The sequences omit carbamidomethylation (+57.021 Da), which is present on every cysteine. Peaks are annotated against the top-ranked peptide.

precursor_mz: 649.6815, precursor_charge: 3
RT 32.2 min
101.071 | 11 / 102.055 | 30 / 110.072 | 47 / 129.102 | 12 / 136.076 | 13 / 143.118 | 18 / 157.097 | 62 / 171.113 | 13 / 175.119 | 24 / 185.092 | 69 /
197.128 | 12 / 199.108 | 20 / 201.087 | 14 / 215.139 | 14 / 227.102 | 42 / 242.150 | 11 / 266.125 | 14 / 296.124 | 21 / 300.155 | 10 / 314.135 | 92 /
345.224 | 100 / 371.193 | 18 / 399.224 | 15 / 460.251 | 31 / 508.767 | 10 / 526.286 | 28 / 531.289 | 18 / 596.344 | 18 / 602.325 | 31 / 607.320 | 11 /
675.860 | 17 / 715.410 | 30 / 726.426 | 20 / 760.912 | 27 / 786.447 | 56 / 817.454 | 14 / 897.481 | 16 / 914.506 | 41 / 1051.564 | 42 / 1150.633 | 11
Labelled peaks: y1 (175.119), y3 (345.224), y4 (460.251), y5 (531.289), y6 (602.325), y7 (715.410), y8 (786.447), y9 (914.506), y10 (1051.564), y10 2+ (526.286), y11 (1150.633), y13 2+ (675.860), y15 2+ (760.912), y16 2+ (817.454), b2 (185.092), b3 (314.135), y9-NH3 (897.481), b3-H2O (296.124), a2 (157.097), internal IG-CO (143.118), internal IG (171.113), internal PE-CO (199.108), internal AE (201.087), internal PE (227.102), internal GIA (242.150), internal HQ (266.125), internal EIG (300.155), internal GIAE (371.193), imm Q (101.071), imm E (102.055), imm H (110.072)
Best match: SPEIGIAEVHQALAAN[Deamidated]GLR
Assignment confidence: high, 99%
Competing matches: none found
Mods: deamidation on N16 | Formula: C84H139N25O28 | Monoisotopic mass: 1946.0221 Da | Precursor error: +0.3 ppm | Intensity explained: 89% | Backbone bonds with an ion: 14 of 18 | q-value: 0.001 | Observed mass: 1946.023 Da | Residues the ladder does not order: S1-P2, G5-I6, A7-E8, G17-L18

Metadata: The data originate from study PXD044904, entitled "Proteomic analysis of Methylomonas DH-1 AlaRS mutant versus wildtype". Sample species: Methylomonas sp. The sample: strain: DH-1; material: cells; medium: nitrate mineral salts medium with 20% methane. The proteins underwent trypsin digestion. Note that the data were acquired on Q Exactive Plus with HCD fragmentation.